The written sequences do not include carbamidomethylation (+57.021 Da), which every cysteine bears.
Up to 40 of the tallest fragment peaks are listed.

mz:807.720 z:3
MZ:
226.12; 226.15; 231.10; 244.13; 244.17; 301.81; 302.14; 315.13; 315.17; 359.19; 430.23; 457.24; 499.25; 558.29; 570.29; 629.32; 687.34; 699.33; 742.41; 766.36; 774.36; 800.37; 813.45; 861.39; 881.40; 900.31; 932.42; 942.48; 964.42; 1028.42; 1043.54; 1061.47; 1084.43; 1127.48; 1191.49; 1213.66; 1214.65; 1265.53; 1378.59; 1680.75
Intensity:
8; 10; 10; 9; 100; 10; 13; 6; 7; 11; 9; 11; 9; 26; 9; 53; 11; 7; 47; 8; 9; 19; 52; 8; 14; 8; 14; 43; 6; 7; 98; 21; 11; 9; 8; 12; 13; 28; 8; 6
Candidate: DKAAATESSAEM[Oxidation]GLTEALAQADPK (0.99)
Modified residues: oxidation on M12
Chemical formula: C99H165N27O41S
Calculated monoisotopic mass: 2420.1377 Da
Share of listed intensity explained: 81%
From protein: Glycylpeptide N-tetradecanoyltransferase (SMACR_07452, A0A8S8ZCQ8)
Protein positions: 69-92
Species: Sordaria macrospora
Residues the ladder does not order: D1-K2, A19-Q20, P23-K24
Fragment assignments: {"244.17": "y2", "359.19": "y3", "430.23": "y4", "629.32": "y6", "742.41": "y7", "813.45": "y8", "942.48": "y9", "1043.54": "y10", "1213.66": "y12", "244.13": "b2", "315.17": "b3", "457.24": "b5", "558.29": "b6", "687.34": "b7", "774.36": "b8", "861.39": "b9", "932.42": "b10", "1061.47": "b11", "1265.53": "b13", "226.15": "y2-H2O", "226.12": "b2-H2O", "1191.49": "b12-NH3", "231.10": "int TE", "302.14": "int ATE", "315.13": "int QAD"}

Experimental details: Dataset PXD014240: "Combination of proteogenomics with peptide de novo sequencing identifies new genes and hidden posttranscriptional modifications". The sample originates from Sordaria macrospora. Conditions of this sample: strain: R19027 (wild type); genotype: wild type; genome: PRJNA391581; material: mycelium; time: 7 days; medium: BMM liquid medium; method: trypsin digestion, pH 8. Proteins were digested with trypsin.